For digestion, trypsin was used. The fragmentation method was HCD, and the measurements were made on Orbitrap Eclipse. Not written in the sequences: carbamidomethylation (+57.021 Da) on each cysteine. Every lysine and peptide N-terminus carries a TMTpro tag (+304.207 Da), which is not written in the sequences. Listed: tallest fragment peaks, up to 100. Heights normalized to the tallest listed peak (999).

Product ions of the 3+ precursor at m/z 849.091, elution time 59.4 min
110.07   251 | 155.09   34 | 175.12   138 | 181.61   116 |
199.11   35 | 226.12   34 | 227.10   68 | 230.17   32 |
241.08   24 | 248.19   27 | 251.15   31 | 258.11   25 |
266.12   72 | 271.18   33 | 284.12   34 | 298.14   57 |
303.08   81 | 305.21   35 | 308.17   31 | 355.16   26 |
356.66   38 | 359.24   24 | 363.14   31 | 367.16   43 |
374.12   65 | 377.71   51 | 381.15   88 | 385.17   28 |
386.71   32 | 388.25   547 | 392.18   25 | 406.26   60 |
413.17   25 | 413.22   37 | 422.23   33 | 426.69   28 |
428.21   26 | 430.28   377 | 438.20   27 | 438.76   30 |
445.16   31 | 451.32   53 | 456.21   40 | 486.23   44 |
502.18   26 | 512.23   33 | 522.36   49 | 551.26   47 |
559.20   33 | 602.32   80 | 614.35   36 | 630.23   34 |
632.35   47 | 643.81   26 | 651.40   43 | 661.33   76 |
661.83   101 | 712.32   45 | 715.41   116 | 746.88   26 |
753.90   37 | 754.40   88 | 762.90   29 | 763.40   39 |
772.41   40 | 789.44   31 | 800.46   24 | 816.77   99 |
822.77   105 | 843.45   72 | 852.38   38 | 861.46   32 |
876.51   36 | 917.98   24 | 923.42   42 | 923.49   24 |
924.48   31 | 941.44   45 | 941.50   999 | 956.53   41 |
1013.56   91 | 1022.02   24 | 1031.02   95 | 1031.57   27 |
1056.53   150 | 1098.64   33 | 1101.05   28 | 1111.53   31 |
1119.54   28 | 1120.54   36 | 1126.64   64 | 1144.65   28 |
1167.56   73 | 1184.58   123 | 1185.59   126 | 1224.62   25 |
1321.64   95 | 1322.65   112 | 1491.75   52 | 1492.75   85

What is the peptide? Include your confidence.
T(ph)PEASAIGLHQDPELGDAALR (very high)

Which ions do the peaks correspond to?
941.50 y9, 430.28 y4, 110.07 imm. H, 1056.53 y10, 175.12 y1, 1185.59 y11 iso1, 1184.58 y11, 715.41 y7, 1322.65 y12 iso1, 661.83 y12(2+) iso1, 1321.64 y12, 1013.56 b8-H3PO4, 381.15 internal-HQD, 1492.75 y14 iso1, 602.32 y6, 661.33 y12(2+), 1167.56 y11-NH3, 843.45 b6-H3PO4, 266.12 internal-HQ, 227.10 internal-PE, 1126.64 b9-H3PO4, 298.14 internal-PEA, 1491.75 y14, 632.35 b10-H3PO4(2+), 712.32 b3, 941.44 b6, 486.23 b1, 923.42 b6-H2O, 956.53 b7-H3PO4, 772.41 b5-H3PO4, 456.21 internal-PEASA, 852.38 b5-H2O, 753.90 b12-H3PO4(2+), 614.35 b3-H3PO4, 199.11 internal-PE-CO, 305.21 intact tag, 271.18 y2-NH3, 512.23 internal-PELGD, 924.48 y9-NH3, 308.17 internal-GLH, 251.15 internal-LH, 1111.53 b8, 385.17 internal-PEAS, 1224.62 b9, 258.11 internal-DAA, 923.49 y9-H2O, 1022.02 y20-NH3(2+), 359.24 y3

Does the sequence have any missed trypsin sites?
No, none.

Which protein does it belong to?
Phosphatidylinositol-3,5-bisphosphate 3-phosphatase MTMR3 (MTMR3, Q13615), residues 731 to 751.